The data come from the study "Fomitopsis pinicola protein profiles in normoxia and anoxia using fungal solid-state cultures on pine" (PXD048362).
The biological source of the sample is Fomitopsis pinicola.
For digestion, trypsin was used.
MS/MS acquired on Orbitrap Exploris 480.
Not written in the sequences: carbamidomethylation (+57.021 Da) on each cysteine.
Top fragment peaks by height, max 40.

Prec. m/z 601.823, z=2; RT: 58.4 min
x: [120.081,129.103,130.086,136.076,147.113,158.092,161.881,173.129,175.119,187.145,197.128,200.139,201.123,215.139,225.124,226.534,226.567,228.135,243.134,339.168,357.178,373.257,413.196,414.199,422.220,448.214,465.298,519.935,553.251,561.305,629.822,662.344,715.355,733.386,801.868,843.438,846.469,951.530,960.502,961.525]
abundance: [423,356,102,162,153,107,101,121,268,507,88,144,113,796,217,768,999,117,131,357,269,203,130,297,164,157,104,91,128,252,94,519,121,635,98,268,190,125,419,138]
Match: ELNLATLSGER
Estimated probability: 99%
Other possibilities: none in contention
Calculated mass: 1201.6303 Da | Intensity explained: 46% | Measured neutral mass: 1201.631 Da
What each peak is:
158.092 y1-17
173.129 int(LS-28)
175.119 y1
200.139 int(LN-28)
201.123 int(LS)
215.139 a2
225.124 b2-18
228.135 int(LN)
243.134 b2
339.168 b3-18
357.178 b3
448.214 y4
561.305 y5
662.344 y6
733.386 y7
846.469 y8
960.502 y9